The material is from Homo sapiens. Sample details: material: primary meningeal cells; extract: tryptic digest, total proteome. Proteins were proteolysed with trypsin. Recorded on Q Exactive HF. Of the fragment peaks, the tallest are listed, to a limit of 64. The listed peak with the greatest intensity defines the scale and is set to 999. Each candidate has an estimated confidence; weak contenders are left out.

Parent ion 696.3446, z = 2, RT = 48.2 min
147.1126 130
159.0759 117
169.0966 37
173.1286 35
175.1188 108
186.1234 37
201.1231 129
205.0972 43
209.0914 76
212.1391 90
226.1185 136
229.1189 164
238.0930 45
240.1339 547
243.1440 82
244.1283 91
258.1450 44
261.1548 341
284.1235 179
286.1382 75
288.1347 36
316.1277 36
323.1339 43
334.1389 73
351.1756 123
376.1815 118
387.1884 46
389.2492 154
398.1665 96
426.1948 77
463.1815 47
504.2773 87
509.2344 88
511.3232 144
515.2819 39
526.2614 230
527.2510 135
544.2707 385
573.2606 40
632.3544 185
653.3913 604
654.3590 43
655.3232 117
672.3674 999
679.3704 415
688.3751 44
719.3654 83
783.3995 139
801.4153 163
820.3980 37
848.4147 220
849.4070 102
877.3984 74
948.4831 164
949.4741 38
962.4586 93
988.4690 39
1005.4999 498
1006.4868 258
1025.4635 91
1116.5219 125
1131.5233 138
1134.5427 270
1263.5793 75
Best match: no reliable match